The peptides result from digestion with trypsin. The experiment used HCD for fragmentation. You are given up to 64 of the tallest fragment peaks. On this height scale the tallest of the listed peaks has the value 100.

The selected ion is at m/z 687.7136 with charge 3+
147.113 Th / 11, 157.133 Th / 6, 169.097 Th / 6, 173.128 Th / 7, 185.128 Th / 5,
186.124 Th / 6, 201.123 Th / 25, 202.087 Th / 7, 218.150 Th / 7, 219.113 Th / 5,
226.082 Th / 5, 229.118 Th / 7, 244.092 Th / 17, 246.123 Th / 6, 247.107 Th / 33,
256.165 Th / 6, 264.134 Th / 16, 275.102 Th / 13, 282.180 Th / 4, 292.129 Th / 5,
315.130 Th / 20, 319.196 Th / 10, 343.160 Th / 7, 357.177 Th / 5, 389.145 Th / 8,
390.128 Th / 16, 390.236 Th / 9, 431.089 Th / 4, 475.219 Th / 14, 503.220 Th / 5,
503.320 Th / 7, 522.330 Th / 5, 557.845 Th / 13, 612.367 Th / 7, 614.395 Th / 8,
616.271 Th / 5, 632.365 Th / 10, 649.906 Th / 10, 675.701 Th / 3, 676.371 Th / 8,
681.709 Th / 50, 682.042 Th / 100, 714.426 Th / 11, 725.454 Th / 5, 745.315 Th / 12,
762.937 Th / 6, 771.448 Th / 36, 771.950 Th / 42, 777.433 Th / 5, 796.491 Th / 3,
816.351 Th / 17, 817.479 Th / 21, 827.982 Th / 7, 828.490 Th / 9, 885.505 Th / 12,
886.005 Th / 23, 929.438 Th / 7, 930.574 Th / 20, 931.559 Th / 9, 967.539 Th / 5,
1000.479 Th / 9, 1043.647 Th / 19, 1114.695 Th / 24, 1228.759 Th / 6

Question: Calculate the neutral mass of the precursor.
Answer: 2060.119 Da; that is (m/z − 1.00728) times 3.

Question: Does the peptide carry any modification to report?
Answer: Yes, it is modified: carbamidomethylation on K12.

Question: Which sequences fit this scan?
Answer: QYDINEAIALLK[Carbamidomethyl]ELATAK [strong, 85%]; none of these [very weak, 15%]

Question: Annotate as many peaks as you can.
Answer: y1 (147.113), y2 (218.150), y3 (319.196), y4 (390.236), y5 (503.320), y6 (632.365), y7 (817.479), y8 (930.574), y9 (1043.647), y9²⁺ (522.330), y10 (1114.695), y10²⁺ (557.845), y11²⁺ (614.395), y12²⁺ (649.906), y13²⁺ (714.426), y14²⁺ (771.448), y15²⁺ (827.982), y16²⁺ (885.505), b2 (292.129), y2-NH3 (201.123), y14-NH3²⁺ (762.937), b2-NH3 (275.102), b3-H2O (389.145), b3-NH3 (390.128), b4-NH3 (503.220), b5-H2O (616.271), b6-H2O (745.315), b7-H2O (816.351), b8-H2O (929.438), b9-H2O (1000.479), a2 (264.134), precursor-H2O³⁺ (681.709), precursor-NH3³⁺ (682.042), int AI-CO (157.133), int AI (185.128), int NE-H2O (226.082), int DI (229.118), int NE (244.092), int AIA (256.165), int NEA (315.130), int DIN (343.160), int INE (357.177), y14²⁺ iso1 (771.950), y15²⁺ iso1 (828.490), y16²⁺ iso1 (886.005)

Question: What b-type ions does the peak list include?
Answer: b2.